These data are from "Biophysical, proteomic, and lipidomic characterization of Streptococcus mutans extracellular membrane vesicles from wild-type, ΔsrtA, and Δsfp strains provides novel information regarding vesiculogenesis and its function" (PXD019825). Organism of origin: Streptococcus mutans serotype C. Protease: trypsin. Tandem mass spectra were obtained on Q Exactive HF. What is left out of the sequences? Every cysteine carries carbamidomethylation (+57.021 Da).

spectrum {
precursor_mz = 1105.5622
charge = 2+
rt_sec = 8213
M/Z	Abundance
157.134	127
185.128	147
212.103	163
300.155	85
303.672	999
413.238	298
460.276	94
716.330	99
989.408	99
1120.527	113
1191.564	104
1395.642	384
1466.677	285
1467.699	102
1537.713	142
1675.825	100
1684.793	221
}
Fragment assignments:
- 460.276: y4
- 1120.527: y10
- 1191.564: y11 +A
- 1395.642: y13 +GF
- 1466.677: y14 +A
- 1537.713: y15 +A
- 1684.793: y16 +F
- 185.128: b2 +AI
- 413.238: b4 +LD
- 157.134: a2
Best match: AILDLFAAGFATEEETAAEIK
Confidence: 0.90
Formula: C100H156N22O34 | Error: -2.5 ppm | Explained intensity: 54% | Bonds covered: 9 of 20 | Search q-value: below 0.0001 | Neutral mass: 2209.110 Da | Order taken from the database: A1-I2, L3-D4, G9-F10, T12-A17, A18-K21